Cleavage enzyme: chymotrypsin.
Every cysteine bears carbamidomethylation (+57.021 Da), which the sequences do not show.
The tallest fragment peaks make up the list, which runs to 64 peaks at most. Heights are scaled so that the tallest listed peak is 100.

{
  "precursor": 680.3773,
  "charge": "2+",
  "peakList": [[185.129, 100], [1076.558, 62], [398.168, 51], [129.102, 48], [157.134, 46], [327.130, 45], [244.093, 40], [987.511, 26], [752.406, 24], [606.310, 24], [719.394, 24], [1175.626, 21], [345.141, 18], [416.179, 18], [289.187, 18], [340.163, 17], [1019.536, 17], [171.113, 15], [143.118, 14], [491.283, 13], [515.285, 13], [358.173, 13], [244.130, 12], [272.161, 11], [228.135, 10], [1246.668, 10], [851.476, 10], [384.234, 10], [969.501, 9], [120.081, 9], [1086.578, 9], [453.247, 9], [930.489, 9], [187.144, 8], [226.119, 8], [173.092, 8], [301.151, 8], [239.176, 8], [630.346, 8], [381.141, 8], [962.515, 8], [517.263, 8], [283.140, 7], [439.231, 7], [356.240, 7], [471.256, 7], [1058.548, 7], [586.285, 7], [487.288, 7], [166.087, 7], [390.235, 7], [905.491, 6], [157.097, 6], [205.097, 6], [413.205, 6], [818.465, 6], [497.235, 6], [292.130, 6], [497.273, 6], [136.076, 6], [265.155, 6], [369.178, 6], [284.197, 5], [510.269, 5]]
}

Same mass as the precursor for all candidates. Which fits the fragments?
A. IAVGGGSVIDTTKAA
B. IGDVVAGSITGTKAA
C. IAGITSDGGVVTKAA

Answer A: IAVGGGSVIDTTKAA.

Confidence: firm, 99%
Identified fragments: b2 (185.129) | y12 (1076.558) | int(VG-CO) (129.102) | a2 (157.134) | y6 (606.310) | y7 (719.394) | y13 (1175.626) | y3 (289.187) | y11 (1019.536) | int(AV) (171.113) | int(AV-CO) (143.118) | y5 (491.283) | int(GSV) (244.130) | y3-NH3 (272.161) | int(AVG) (228.135) | y14 (1246.668) | y9++ (453.247) | int(GSV-H2O) (226.119) | int(GGSV) (301.151) | y10 (962.515) | y12-H2O (1058.548) | y4 (390.235) | y9 (905.491) | int(VG) (157.097) | y8 (818.465) | b3 (284.197) | y11++ (510.269)